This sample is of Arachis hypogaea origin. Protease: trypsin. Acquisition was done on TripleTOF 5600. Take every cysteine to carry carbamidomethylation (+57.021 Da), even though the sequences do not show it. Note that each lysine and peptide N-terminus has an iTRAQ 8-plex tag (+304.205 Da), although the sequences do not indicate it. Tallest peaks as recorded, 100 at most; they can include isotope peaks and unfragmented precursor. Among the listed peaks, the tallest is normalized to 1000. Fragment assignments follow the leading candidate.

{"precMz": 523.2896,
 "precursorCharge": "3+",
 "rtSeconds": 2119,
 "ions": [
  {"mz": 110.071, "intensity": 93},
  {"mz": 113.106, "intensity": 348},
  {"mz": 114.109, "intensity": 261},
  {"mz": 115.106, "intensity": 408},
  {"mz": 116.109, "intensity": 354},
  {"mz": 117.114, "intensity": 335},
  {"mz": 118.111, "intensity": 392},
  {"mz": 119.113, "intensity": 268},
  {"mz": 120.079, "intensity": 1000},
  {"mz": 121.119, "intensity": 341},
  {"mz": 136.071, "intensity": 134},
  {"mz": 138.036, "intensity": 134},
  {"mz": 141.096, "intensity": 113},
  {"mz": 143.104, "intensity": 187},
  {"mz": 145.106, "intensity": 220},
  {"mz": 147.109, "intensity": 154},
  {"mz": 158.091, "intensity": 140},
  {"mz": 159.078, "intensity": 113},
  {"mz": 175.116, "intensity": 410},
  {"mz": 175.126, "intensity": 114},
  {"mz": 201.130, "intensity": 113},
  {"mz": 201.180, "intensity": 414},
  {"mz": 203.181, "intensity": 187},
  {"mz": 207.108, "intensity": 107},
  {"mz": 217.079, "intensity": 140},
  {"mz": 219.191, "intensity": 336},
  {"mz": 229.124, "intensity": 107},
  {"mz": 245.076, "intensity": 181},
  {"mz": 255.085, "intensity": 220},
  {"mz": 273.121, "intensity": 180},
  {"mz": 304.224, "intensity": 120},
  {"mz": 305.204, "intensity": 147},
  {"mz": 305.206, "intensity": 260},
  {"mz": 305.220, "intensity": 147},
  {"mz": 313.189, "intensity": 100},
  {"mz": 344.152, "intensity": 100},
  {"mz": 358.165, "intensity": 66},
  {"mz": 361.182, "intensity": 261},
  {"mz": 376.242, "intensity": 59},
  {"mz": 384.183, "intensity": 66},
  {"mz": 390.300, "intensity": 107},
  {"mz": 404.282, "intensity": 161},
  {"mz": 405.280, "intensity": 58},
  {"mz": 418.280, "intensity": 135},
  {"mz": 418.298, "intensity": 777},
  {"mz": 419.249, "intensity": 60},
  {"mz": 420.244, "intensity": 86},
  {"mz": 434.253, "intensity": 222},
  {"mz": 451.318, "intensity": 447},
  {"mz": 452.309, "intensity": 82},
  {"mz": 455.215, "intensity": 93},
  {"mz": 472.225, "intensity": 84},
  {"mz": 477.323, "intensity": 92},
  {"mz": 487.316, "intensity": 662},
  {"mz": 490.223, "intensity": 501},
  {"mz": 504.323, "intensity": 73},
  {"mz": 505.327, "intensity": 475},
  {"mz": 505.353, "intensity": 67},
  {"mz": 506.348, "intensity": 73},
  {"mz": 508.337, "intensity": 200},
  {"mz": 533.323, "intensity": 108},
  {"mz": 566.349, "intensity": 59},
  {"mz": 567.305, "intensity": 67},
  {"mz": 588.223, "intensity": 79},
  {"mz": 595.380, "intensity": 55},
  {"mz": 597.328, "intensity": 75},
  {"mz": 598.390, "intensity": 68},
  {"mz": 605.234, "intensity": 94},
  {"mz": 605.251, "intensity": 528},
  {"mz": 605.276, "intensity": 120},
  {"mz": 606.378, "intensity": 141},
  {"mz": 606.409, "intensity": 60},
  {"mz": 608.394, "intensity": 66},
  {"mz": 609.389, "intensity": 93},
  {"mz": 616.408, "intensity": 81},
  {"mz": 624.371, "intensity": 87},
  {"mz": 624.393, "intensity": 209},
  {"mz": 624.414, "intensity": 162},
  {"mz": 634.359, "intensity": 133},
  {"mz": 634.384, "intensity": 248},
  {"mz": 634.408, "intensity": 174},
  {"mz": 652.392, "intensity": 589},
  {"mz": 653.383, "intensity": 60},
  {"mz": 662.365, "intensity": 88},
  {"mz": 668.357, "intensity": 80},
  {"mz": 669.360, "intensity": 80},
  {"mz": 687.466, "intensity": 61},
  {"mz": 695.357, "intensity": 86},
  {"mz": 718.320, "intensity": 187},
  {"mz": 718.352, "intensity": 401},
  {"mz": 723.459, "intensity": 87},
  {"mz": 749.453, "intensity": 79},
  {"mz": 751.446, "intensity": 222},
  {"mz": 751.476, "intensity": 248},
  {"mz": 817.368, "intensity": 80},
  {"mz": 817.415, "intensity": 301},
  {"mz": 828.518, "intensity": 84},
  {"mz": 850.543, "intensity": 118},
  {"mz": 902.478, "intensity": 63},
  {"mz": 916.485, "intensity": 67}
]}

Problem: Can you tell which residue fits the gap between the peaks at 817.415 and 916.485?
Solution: The spacing comes out at 99.070. That corresponds to valine (V), residue mass 99.068.

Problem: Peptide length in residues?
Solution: Its length is 11 residues.

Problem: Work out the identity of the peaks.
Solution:
113.106	tag reporter
114.109	tag reporter
115.106	tag reporter
116.109	tag reporter
117.114	tag reporter
118.111	tag reporter
119.113	tag reporter
121.119	tag reporter
158.091	y1-NH3
175.116	y1
273.121	y2-NH3
344.152	y3-NH3
361.182	y3
390.300	a1
418.298	b1
487.316	b2-H2O
490.223	y4
505.327	b2
588.223	y5-NH3
605.251	y5
624.393	a3
634.384	b3-H2O
652.392	b3
751.476	b4
817.415	y7
850.543	b5
916.485	y8

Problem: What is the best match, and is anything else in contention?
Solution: ISFVVLDEADR
Certainty: confident

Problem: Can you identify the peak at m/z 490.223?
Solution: Ion y4 is the peak at m/z 490.223: the last 4 residues (EADR), charge 1+.

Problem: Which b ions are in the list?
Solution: b1, b2, b3, b4 and b5.

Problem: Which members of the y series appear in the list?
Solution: y1, y3, y4, y5, y7 and y8.

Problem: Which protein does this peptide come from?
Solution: RNA helicase (Ahy_A01g004232, A0A445EVK0), residues 300 to 310; it is shared, with other genes numbering 1.